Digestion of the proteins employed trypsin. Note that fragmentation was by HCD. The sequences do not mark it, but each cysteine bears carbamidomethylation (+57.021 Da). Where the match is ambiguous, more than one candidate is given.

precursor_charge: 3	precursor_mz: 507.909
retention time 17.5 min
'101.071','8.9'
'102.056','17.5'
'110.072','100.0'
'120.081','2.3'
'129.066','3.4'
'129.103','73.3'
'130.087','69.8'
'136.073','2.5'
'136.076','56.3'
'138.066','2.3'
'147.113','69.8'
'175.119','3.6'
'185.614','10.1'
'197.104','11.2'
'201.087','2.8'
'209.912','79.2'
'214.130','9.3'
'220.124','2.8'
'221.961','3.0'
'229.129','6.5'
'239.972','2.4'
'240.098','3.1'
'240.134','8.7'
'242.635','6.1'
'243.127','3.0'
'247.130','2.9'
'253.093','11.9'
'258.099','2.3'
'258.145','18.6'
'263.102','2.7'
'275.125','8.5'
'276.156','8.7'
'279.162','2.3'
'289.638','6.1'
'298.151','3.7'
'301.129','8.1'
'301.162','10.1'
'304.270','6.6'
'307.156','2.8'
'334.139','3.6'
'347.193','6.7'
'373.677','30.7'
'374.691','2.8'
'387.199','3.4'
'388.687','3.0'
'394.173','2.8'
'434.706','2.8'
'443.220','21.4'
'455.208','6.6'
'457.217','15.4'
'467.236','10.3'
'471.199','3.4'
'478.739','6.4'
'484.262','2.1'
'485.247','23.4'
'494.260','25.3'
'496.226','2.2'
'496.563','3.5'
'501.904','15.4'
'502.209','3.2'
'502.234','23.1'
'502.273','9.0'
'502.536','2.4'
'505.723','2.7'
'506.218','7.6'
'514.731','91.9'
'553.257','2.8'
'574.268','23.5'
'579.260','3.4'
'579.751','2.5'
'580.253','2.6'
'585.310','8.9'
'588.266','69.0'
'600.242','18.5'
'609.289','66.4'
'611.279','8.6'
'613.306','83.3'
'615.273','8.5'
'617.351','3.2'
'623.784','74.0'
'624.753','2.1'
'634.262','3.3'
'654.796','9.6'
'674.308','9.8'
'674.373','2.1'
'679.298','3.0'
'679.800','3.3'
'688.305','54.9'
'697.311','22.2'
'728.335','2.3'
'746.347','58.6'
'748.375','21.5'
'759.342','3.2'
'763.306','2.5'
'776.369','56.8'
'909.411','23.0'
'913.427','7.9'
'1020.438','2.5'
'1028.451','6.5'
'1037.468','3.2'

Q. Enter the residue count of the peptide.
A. Length: 13 residues.

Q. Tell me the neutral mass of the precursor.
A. In daltons, 1520.705, from (m/z − 1.00728) × 3.

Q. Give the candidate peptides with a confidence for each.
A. GRSPSQYHDFAEK
Probability: 99%

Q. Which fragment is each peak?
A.
m/z 101.071: immonium Q
m/z 102.056: immonium E
m/z 110.072: immonium H
m/z 120.081: immonium F
m/z 129.103: y1-H2O
m/z 130.087: y1-NH3
m/z 136.076: immonium Y
m/z 147.113: y1
m/z 197.104: b2-NH3
m/z 201.087: AE internal
m/z 214.130: b2
m/z 243.127: b5 2+
m/z 253.093: HD internal
m/z 258.145: y2-H2O
m/z 263.102: DF internal
m/z 276.156: y2
m/z 298.151: b6-H2O 2+
m/z 301.129: YH internal
m/z 301.162: b3
m/z 307.156: b6 2+
m/z 334.139: DFA internal
m/z 347.193: y3
m/z 373.677: y6 2+
m/z 388.687: b7 2+
m/z 455.208: y7 2+
m/z 457.217: b8 2+
m/z 467.236: b5-H2O
m/z 471.199: HDFA internal
m/z 485.247: b5
m/z 494.260: y4
m/z 501.904: p-H2O 3+
m/z 502.234: p-NH3 3+
m/z 505.723: b9-H2O 2+
m/z 506.218: b9-NH3 2+
m/z 514.731: b9 2+
m/z 579.260: b10-H2O 2+
m/z 579.751: b10-NH3 2+
m/z 580.253: b10-NH3 2+ isotope
m/z 585.310: a6
m/z 588.266: b10 2+
m/z 609.289: y5
m/z 611.279: y10 2+
m/z 613.306: b6
m/z 615.273: b11-NH3 2+
m/z 623.784: b11 2+
m/z 654.796: y11 2+
m/z 679.298: b12-H2O 2+
m/z 679.800: b12-H2O 2+ isotope
m/z 688.305: b12 2+
m/z 728.335: y6-H2O
m/z 746.347: y6
m/z 748.375: a7
m/z 759.342: b7-NH3
m/z 776.369: b7
m/z 909.411: y7
m/z 913.427: b8
m/z 1020.438: y8-NH3
m/z 1028.451: b9
m/z 1037.468: y8

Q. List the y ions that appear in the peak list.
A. y1, y2, y3, y4, y5, y6, y7, y8, y10 and y11.